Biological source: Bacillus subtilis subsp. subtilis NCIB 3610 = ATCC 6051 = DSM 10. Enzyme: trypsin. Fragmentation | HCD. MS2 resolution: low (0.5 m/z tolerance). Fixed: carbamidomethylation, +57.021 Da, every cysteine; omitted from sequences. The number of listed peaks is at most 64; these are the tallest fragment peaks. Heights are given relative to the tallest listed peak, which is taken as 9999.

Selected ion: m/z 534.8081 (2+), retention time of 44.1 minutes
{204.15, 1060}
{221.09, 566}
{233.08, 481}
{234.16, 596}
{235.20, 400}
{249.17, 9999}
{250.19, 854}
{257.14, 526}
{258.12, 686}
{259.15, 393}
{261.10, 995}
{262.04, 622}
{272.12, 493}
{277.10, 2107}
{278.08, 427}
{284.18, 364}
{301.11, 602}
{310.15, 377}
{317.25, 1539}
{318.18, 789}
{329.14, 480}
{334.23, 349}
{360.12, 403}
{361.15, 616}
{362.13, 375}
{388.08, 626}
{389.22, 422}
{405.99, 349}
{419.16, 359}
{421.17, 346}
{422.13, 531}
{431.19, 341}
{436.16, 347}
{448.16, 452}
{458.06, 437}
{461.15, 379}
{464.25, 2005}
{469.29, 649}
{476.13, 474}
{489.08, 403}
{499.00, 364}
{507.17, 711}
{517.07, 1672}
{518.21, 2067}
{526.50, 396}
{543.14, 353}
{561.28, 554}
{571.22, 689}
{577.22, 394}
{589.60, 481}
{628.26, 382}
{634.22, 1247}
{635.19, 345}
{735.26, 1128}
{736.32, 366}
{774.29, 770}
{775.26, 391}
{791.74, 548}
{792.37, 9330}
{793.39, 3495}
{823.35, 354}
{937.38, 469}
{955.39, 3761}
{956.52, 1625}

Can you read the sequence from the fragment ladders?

With m/z 534.8081 and charge 2+, the precursor has a neutral mass of 1067.602 Da.

Beginning at water plus a proton (19.018), read the y ions from the C-terminus:
y2 204.15: +185.13 = a gap (could be A + N, or G + K/Q, in either order)
y3 317.25: +113.10 = L/I
y4 464.25: +147.00 = F
y6 634.22: +169.97 = a gap (could be A + V, or G + L/I, in either order)
y7 735.26: +101.04 = T
y8 792.37: +57.11 = G
y9 955.39: +163.02 = Y
Step from the last y ion to MH+: 113.22 = L/I

b series, N-terminal residue first, counted from a proton (1.007):
b2 277.10: +276.09 = a gap (could be E + F, or E + M(+15.99), or L/I + Y, in either order)
b3 334.23: +57.13 = G

That gives LYGT<169.97>FL<185.13>; these steps do not settle the rest. Any L could be I.

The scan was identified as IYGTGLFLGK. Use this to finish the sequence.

- GL: calculated 170.106, observed 169.97
- GK: calculated 185.116, observed 185.13
The peptide's calculated mass is 1067.602 Da.

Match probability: 99%
Fragment ions: 204.15 (y2+) | 249.17 (a2+) | 277.10 (b2+) | 317.25 (y3+) | 334.23 (b3+) | 464.25 (y4+) | 634.22 (y6+) | 635.19 (y6+ M+1) | 735.26 (y7+) | 736.32 (y7+ M+1) | 774.29 (y8-H2O+) | 775.26 (y8-H2O+ M+1) | 792.37 (y8+) | 793.39 (y8+ M+1) | 937.38 (y9-H2O+) | 955.39 (y9+) | 956.52 (y9+ M+1)